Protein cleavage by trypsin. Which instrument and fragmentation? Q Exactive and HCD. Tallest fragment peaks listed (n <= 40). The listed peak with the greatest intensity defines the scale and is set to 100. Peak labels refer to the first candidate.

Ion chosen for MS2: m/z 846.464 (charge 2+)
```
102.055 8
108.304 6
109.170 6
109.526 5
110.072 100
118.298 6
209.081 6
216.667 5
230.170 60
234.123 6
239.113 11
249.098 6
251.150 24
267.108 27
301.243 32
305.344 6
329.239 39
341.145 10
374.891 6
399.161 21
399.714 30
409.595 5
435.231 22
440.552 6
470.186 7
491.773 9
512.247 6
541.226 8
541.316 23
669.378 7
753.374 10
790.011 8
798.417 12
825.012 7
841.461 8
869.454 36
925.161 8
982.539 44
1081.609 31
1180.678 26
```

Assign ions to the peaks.
imm E	102.06
imm H	110.07
whole tag	230.17
int(HE-CO)	239.11
int(HE-H2O)	249.10
int(LH)	251.15
int(HE)	267.11
a1	301.24
b1	329.24
int(PDQ)	341.15
y3	399.16
int(PDQE)	470.19
y4	512.25
int(PDQEA)	541.23
b3	541.32
b4	669.38
b5	798.42
a6	841.46
b6	869.45
b7	982.54
b8	1081.61
b9	1180.68

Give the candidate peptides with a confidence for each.
  [TMT6plex]-VPDQEALVVLHEN (0.99)